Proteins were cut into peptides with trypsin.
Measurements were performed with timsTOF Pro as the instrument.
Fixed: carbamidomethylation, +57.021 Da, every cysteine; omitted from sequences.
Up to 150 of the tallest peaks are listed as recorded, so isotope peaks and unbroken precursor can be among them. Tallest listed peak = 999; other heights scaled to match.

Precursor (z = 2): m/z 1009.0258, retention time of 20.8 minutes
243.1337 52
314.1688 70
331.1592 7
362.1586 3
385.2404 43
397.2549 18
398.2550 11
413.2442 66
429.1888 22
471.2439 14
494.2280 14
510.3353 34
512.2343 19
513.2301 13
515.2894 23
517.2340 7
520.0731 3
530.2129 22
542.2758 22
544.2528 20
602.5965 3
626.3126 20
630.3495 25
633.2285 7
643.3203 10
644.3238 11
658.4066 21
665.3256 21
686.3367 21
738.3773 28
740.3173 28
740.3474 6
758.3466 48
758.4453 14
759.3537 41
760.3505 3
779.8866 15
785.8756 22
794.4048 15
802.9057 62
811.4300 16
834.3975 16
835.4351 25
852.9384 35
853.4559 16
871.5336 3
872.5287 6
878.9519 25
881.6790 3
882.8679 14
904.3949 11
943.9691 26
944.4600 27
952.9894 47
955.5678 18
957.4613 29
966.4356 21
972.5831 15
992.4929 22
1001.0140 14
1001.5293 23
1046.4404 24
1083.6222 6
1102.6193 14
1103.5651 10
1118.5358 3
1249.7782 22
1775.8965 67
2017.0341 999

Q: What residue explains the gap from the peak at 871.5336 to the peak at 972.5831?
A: The distance between the peaks is 101.0495, which fits the residue mass of threonine (T), 101.0477.

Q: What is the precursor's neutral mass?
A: The calculation (m/z − 1.00728) × 2 returns 2016.037 Da.

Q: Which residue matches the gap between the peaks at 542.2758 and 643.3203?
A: The match is threonine (T): gap 101.0445, residue mass 101.0477.

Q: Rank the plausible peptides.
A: IEAVETDGTETLTFLHIK
Confidence: 99%
Alternatives: none close

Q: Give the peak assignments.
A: 397.2549 is y3 | 510.3353 is y4 | 758.4453 is y6 | 871.5336 is y7 | 972.5831 is y8 | 630.3495 is y11^2 | 738.3773 is y13^2 | 802.9057 is y14^2 | 243.1337 is b2 | 314.1688 is b3 | 413.2442 is b4 | 542.2758 is b5 | 643.3203 is b6 | 758.3466 is b7 | 955.5678 is y8-NH3 | 1083.6222 is y9-H2O | 794.4048 is y14-NH3^2 | 878.9519 is y16-H2O^2 | 943.9691 is y17-NH3^2 | 740.3474 is b7-H2O | 385.2404 is a4 | 2017.0341 is prec | 759.3537 is b7 M+1 | 760.3505 is b7 M+2

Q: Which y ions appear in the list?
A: y3, y4, y6, y7, y8, y11, y13 and y14.

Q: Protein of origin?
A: ATPase AAA-2 domain protein (Amuc_0059, B2ULB6), residues 822 to 839.